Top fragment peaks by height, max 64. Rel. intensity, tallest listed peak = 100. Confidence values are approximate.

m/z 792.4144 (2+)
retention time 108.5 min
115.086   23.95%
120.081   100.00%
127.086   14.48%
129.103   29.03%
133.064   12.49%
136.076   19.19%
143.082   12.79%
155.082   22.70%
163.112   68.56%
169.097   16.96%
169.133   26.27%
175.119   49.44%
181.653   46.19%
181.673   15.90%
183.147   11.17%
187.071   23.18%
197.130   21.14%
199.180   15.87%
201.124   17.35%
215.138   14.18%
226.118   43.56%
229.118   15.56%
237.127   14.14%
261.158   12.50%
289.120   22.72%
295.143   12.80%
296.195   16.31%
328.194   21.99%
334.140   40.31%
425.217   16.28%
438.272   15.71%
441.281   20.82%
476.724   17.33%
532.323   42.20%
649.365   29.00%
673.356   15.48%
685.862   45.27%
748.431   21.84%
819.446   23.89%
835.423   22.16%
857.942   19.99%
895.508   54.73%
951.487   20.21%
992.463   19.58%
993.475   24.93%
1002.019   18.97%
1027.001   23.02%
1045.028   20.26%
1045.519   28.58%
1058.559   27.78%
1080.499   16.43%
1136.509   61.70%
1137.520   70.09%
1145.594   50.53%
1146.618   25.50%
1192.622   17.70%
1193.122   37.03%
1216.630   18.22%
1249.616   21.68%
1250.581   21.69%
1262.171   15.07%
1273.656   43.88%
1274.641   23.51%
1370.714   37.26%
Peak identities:
ion	m/z
imm F	120.08
y7	895.51
y9	1145.59
y1	175.12
y12++	685.86
y11	1273.66
internal APG	226.12
y12	1370.71
y5	649.37
y8	1058.56
a2	115.09
y6	748.43
imm Y	136.08
y10	1216.63
b2	143.08
Suggested sequence: AAAPGASYFVLVFDR, 0.99
Precursor error: -0.1 ppm; Explained intensity: 33%; Bond coverage: 10 of 14; Protein: 2-heptyl-1-hydroxyquinolin-4(1H)-one methyltransferase (htm, P9WKL5)

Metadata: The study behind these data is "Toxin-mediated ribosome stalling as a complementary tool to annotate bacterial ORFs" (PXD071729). Organism: Mycobacterium tuberculosis H37Rv. Proteolysis was carried out with trypsin. Recorded on Orbitrap Eclipse.